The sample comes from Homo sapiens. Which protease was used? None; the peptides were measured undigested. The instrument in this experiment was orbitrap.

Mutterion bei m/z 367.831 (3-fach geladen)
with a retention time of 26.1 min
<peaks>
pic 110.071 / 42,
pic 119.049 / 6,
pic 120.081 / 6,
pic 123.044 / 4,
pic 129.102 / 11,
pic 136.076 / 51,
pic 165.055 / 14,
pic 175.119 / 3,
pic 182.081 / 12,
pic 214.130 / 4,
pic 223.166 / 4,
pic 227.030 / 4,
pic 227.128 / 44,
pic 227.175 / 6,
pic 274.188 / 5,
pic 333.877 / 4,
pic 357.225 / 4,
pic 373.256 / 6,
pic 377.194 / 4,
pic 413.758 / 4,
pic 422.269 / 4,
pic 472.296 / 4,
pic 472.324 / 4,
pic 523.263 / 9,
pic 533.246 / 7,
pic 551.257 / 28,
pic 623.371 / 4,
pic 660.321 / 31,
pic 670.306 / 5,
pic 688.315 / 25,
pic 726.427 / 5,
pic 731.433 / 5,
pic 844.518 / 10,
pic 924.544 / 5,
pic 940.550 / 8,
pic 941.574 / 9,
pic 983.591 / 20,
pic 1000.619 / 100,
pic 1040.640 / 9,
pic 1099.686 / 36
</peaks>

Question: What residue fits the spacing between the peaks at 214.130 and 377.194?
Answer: It works out to 163.064, which fits tyrosine (Y) (residue mass 163.063).

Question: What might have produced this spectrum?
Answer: RGYSSHMTY (confidence 99%)

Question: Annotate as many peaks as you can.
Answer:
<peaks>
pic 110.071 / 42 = H immonium,
pic 119.049 / 6 = ?,
pic 120.081 / 6 = ?,
pic 123.044 / 4 = ?,
pic 129.102 / 11 = ?,
pic 136.076 / 51 = Y immonium,
pic 165.055 / 14 = ?,
pic 175.119 / 3 = ?,
pic 182.081 / 12 = y1,
pic 214.130 / 4 = b2,
pic 223.166 / 4 = ?,
pic 227.030 / 4 = ?,
pic 227.128 / 44 = ?,
pic 227.175 / 6 = ?,
pic 274.188 / 5 = ?,
pic 333.877 / 4 = ?,
pic 357.225 / 4 = ?,
pic 373.256 / 6 = ?,
pic 377.194 / 4 = b3,
pic 413.758 / 4 = ?,
pic 422.269 / 4 = ?,
pic 472.296 / 4 = ?,
pic 472.324 / 4 = ?,
pic 523.263 / 9 = a5,
pic 533.246 / 7 = b5-H2O,
pic 551.257 / 28 = b5,
pic 623.371 / 4 = ?,
pic 660.321 / 31 = a6,
pic 670.306 / 5 = b6-H2O,
pic 688.315 / 25 = b6,
pic 726.427 / 5 = ?,
pic 731.433 / 5 = ?,
pic 844.518 / 10 = ?,
pic 924.544 / 5 = ?,
pic 940.550 / 8 = ?,
pic 941.574 / 9 = ?,
pic 983.591 / 20 = ?,
pic 1000.619 / 100 = ?,
pic 1040.640 / 9 = ?,
pic 1099.686 / 36 = ?
</peaks>

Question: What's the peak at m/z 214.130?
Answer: Peak at m/z 214.130, assigned b2: the first 2 residues (RG), charge 1+.

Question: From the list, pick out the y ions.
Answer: y1.